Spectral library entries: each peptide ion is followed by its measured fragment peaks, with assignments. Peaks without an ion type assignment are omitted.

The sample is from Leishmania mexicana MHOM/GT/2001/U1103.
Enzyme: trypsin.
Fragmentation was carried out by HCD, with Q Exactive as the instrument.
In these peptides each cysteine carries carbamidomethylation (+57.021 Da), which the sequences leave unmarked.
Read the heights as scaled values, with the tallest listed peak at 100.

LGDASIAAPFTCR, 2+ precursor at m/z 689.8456
187.071 3 internal DA
201.123 8 internal SI
217.133 7 internal PF-CO
240.134 3 internal AAP
244.093 4 internal GDA
245.128 8 internal PF
254.150 12 internal ASI-H2O
262.084 2 internal TC
272.161 3 internal ASI
286.139 36 b3
318.123 7 y2-NH3
329.182 8 a4
331.123 3 internal GDAS
335.149 3 y2
346.176 6 internal PFT
357.177 9 b4
419.169 12 y3-NH3
426.195 9 b5-H2O
436.193 3 y3
444.211 3 b5
506.209 2 internal PFTC
663.290 20 y5-NH3
680.319 69 y5
751.354 40 y6
822.392 100 y7
935.478 33 y8
1022.506 34 y9
1093.540 9 y10
Confidence: 0.99